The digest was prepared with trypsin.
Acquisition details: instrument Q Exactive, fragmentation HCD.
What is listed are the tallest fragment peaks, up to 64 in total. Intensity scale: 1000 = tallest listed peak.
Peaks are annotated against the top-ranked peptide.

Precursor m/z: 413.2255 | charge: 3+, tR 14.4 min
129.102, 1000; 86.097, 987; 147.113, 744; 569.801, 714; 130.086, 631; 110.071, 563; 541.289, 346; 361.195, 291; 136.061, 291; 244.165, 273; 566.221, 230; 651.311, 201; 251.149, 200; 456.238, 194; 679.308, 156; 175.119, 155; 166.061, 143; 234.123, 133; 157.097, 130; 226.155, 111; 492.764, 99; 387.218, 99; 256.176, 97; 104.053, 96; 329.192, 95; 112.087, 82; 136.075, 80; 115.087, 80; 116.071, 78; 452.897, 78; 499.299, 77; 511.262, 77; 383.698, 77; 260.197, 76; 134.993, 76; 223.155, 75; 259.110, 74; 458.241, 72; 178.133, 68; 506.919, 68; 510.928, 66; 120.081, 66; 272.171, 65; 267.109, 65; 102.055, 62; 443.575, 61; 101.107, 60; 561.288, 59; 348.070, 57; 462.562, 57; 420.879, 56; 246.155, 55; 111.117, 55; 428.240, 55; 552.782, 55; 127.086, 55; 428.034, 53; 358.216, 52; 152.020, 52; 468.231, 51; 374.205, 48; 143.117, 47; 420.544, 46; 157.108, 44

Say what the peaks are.
a2	129.102
Imm-L/I	86.097
y11++	569.801
y10++	541.289
y10+++	361.195
y1	175.119
b2	157.097
a3	226.155
y9++	492.764
y3	329.192
Imm-R-NH3	112.087
y5	499.299
y2	272.171
Imm-E	102.055
y11-NH3++	561.288
y8++	428.240
y1-H2O	157.108

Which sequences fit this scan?
  VGPERAEGLGPR, 99%